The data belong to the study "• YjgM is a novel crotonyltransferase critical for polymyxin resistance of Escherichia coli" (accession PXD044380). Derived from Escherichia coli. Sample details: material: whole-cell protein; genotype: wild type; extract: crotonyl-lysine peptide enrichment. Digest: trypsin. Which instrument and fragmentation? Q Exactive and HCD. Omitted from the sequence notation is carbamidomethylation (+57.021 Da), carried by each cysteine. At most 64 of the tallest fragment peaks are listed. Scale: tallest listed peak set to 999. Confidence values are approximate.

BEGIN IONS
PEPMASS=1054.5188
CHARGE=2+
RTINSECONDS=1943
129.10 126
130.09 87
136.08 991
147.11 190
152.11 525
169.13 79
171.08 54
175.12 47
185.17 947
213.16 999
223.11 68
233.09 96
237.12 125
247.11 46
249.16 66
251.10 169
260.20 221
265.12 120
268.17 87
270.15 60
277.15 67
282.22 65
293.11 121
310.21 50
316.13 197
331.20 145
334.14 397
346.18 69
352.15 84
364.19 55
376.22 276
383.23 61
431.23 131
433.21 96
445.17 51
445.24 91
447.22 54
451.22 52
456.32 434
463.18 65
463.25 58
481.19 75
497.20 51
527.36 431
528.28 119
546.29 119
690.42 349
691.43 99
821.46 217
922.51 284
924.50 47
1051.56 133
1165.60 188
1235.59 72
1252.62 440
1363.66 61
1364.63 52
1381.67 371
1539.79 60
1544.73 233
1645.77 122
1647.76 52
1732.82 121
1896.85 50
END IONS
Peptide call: VIYSTYESNETMYAK[Crotonyl]LK
How sure: very high
Other possibilities: none
PTMs: crotonylation on K15
Elemental formula: C96H146N20O31S
Calculated mass: 2107.0184 Da
Bonds covered: 15 of 16
Measured neutral mass: 2107.023 Da
Residues the ladder does not order: V1-I2
Ion assignments: 129.10: y1-H2O, 130.09: y1-NH3, 136.08: immonium Y, 147.11: y1, 185.17: a2, 213.16: b2, 223.11: int(YS-CO), 233.09: int(YS-H2O), 237.12: int(TY-CO), 247.11: int(TY-H2O), 249.16: int(IY-CO), 251.10: int(YS), 260.20: y2, 265.12: int(TY), 268.17: int(AK[Crotonyl]), 277.15: int(IY), 282.22: int(K[Crotonyl]L-CO), 293.11: int(YE), 310.21: int(K[Crotonyl]L), 334.14: int(YST-H2O), 346.18: int(IYS-H2O), 352.15: int(YST), 364.19: int(IYS), 376.22: b3, 431.23: int(YAK[Crotonyl]), 445.24: b4-H2O, 456.32: y3, 463.25: b4, 481.19: int(STYE), 527.36: y4, 546.29: b5-H2O, 690.42: y5, 821.46: y6, 922.51: y7, 1051.56: y8, 1165.60: y9, 1235.59: y10-NH3, 1252.62: y10, 1363.66: y11-H2O, 1364.63: y11-NH3, 1381.67: y11, 1544.73: y12, 1645.77: y13, 1732.82: y14